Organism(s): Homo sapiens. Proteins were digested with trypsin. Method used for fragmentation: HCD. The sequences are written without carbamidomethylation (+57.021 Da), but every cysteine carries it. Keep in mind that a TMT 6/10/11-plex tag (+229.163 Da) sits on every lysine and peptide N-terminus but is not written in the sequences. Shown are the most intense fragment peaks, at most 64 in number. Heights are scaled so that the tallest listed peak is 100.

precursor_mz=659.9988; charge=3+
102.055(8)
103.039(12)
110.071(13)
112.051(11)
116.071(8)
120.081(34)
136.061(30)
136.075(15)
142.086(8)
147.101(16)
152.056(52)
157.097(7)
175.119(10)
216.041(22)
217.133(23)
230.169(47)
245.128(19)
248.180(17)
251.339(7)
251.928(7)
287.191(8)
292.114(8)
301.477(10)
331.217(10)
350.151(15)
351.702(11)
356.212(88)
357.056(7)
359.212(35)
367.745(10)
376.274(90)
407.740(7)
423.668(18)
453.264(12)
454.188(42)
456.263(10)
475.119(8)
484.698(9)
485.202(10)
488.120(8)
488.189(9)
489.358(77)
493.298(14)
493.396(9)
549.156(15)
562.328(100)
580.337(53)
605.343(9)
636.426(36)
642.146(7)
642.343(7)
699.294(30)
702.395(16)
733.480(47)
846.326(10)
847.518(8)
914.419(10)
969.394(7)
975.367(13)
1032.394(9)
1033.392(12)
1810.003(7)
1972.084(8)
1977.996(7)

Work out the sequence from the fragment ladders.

In neutral form, the 3+ precursor at m/z 659.9988 has a mass of 1976.975 Da.

y ladder from the C-terminus, baseline water + proton = 19.018:
y1 376.274: +357.256 = K(+229.16)
y2 489.358: +113.084 = L/I
y3 636.426: +147.068 = F
y4 733.480: +97.054 = P
y5 847.518: +114.038 = N
From the last y ion to the intact peptide (MH+): 1130.46 = an unassigned stretch

Reading the b ions from the N-terminus, with a proton (1.007) as the start:
b1 359.212: +358.205 = E with the terminal +229.16
b2 456.263: +97.051 = P
b3 699.294: +243.031 = Y(+79.97)
b4 846.326: +147.032 = M(+15.99)
b5 975.367: +129.041 = E
b6 1032.394: +57.027 = G

Given the precursor mass, the b ion at 1032.394 and the y ion at 847.518 break bonds that are 99.08 apart: V

This spectrum was matched to EPY(ph)M(ox)EGVNPFIK, which has a computed mass of 1976.972 Da. These steps cannot tell L from I.

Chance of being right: 99%
Matched peaks: Imm-E at 102.055, Imm-F at 120.081, Imm-Y at 136.075, Imm-Y(ph) at 216.041, cleaved tag at 230.169, a1 at 331.217, b1 at 359.212, y1 at 376.274, b2 at 456.263, int PY(ph)M(ox) at 488.120, y2 at 489.358, y3 at 636.426, b3 at 699.294, y4 at 733.480, b4 at 846.326, y5 at 847.518, b5 at 975.367, b6 at 1032.394